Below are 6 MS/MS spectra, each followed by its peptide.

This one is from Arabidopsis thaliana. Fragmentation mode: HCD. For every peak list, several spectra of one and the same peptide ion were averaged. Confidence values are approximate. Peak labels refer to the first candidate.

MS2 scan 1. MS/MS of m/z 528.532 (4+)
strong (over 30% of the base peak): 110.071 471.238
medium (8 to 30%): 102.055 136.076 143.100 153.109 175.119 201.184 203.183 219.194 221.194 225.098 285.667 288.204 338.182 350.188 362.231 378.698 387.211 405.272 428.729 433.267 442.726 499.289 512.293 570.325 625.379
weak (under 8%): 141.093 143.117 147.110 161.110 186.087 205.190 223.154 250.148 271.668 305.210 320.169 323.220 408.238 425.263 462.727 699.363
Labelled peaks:
y1: 175.119
y2: 288.204
y3: 425.263
y4: 512.293
y5: 625.379
b1: 362.231
b2: 433.267
b3: 570.325
b3++: 285.667
b4: 699.363
b4++: 350.188
b5++: 378.698
b6++: 442.726
b7++: 471.238
y3-NH3: 408.238
b7-NH3++: 462.727
a2: 405.272
internal GQ: 186.087
internal SH: 225.098
internal LSH-H2O: 320.169
internal LSH: 338.182
imm. E: 102.055
imm. H: 110.071
intact tag: 305.210
Suggested sequence: (itraq8)-GAHEGQGLGNNFLSHIR (prob. 0.99)
Elemental formula: C84[13C]7H143N30[15N]O27 | Matched intensity: 69%

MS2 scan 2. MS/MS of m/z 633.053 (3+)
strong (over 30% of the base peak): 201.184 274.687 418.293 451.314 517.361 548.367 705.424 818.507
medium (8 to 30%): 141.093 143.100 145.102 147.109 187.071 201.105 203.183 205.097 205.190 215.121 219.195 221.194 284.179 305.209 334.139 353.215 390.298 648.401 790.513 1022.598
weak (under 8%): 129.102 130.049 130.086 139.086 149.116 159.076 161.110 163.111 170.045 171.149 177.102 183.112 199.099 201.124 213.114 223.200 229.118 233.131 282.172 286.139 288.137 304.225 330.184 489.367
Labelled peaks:
y1: 451.314
y2: 548.367
y2++: 274.687
b1: 418.293
b2: 517.361
b3: 648.401
b4: 705.424
b5: 818.507
b7: 1022.598
a1: 390.298
a2: 489.367
a5: 790.513
internal GE-CO: 159.076
internal FG-CO: 177.102
internal GE: 187.071
internal EV-CO: 201.124
internal FG: 205.097
internal EV: 229.118
internal GEV: 286.139
internal VMG: 288.137
internal FGE: 334.139
intact tag: 305.209
Suggested sequence: (itraq8)-IVMGLFGEVVPK(itraq8) (prob. 0.99)
Elemental formula: C75[13C]14H149N19[15N]2O21S | Matched intensity: 68%

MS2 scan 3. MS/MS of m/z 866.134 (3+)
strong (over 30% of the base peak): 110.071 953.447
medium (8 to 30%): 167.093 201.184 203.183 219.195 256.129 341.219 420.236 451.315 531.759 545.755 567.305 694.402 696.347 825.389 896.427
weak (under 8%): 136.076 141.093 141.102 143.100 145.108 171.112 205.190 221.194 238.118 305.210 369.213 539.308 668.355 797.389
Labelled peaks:
y1: 451.315
y4: 694.402
b1: 420.236
b2: 567.305
b3: 696.347
b4: 825.389
b5: 896.427
b6: 953.447
b7++: 545.755
a2: 539.308
a3: 668.355
a4: 797.389
internal GL: 171.112
internal PTG-H2O: 238.118
internal PTG: 256.129
internal PTGL: 369.213
imm. H: 110.071
intact tag: 305.210
Suggested sequence: (itraq8)-DFEEAGHLAPTGLFLGGEK(itraq8) (prob. 0.99)
Elemental formula: C104[13C]14H182N28[15N]2O35 | Matched intensity: 74%

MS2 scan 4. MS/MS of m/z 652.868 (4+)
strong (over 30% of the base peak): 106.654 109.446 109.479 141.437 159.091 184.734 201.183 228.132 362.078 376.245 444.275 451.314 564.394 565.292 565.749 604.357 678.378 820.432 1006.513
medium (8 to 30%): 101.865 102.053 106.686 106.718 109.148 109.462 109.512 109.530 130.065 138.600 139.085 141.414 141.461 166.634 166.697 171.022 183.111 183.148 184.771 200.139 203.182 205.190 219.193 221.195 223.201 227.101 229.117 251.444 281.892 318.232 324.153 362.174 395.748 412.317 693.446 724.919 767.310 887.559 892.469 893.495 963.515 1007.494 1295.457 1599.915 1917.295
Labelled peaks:
y1: 451.314
y2: 564.394
y3: 693.446
y4++: 395.748
y5: 887.559
y5++: 444.275
b1: 376.245
b3: 604.357
b5: 820.432
b6: 1006.513
internal EPP: 324.153
imm. E: 102.053
imm. W: 159.091
Suggested sequence: (itraq8)-ALDSEWVQVIFEPPEIK(itraq8) (prob. 0.99)
Elemental formula: C108[13C]14H190N26[15N]2O34 | Matched intensity: 32%

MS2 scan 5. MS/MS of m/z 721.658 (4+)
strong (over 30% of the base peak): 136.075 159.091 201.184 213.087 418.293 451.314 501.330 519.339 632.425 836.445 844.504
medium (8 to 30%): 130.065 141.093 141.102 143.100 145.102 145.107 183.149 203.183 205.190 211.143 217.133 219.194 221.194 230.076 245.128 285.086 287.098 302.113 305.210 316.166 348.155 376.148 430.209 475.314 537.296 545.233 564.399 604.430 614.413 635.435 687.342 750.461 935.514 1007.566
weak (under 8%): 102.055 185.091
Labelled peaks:
y1: 451.314
y2: 564.399
y3: 635.435
y4: 750.461
b1: 418.293
b2: 519.339
b3: 632.425
b5: 844.504
b6: 1007.566
b2-H2O: 501.330
b3-H2O: 614.413
a3: 604.430
internal IP-CO: 183.149
internal PD-CO: 185.091
internal IP: 211.143
internal PD: 213.087
internal PF-CO: 217.133
internal ND: 230.076
internal PF: 245.128
internal NDG: 287.098
internal WD: 302.113
internal PFA: 316.166
internal PDY: 376.148
internal PFAN: 430.209
internal PFAND: 545.233
imm. Y: 136.075
imm. W: 159.091
intact tag: 305.210
Suggested sequence: (itraq8)-LTIPDYPFANDGLILWDAIK(itraq8) (prob. 0.90)
Elemental formula: C123[13C]14H211N29[15N]2O36 | Matched intensity: 72%

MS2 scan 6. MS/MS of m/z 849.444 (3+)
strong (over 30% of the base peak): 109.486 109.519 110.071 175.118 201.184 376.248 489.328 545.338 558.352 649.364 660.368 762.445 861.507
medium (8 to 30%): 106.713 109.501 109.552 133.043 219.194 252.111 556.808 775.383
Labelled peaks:
y1: 175.118
y5: 545.338
y6: 660.368
y7: 775.383
b1: 376.248
b2: 489.328
b3: 649.364
b4: 762.445
b5: 861.507
b7++: 556.808
internal HN: 252.111
imm. H: 110.071
imm. C(cam): 133.043
Suggested sequence: (itraq8)-AIC(cam)IVHNETATGVTN(deam)DISAVR (prob. 0.98)
Elemental formula: C100[13C]7H180N31[15N]O37S | Matched intensity: 73%